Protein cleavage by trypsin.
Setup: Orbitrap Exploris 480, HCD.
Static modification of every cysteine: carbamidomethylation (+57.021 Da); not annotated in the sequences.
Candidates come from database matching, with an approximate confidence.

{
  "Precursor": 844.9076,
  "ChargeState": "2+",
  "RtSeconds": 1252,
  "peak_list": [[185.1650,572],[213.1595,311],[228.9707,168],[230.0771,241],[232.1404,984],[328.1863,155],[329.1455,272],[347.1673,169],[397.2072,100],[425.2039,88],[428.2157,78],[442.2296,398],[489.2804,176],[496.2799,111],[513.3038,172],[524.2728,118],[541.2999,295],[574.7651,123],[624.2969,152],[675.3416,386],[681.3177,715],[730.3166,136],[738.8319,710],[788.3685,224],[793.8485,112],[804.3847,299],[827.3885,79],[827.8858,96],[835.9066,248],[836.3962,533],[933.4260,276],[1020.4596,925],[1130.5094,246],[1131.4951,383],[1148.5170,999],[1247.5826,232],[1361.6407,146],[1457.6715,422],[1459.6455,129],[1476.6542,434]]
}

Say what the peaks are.
185.1650 a2 | 213.1595 b2 | 230.0771 internal-DN | 232.1404 y2 | 328.1863 b3 | 329.1455 internal-VDN | 425.2039 b4-NH3 | 428.2157 internal-VDNV | 442.2296 b4 | 489.2804 y4 | 513.3038 a5 | 524.2728 b5-NH3 | 541.2999 b5 | 574.7651 y10^2+ | 624.2969 y11^2+ | 675.3416 y6 | 681.3177 y12^2+ | 730.3166 y13-NH3^2+ | 738.8319 y13^2+ | 788.3685 y14^2+ | 804.3847 y7 | 835.9066 p-H2O^2+ | 836.3962 p-NH3^2+ | 933.4260 y8 | 1020.4596 y9 | 1130.5094 y10-H2O | 1131.4951 y10-NH3 | 1148.5170 y10 | 1247.5826 y11 | 1361.6407 y12 | 1457.6715 b13 | 1476.6542 y13

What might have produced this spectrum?
LVDNVQSEEGEKEGR
Probability correct: 0.99

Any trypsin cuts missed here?
1, after K12.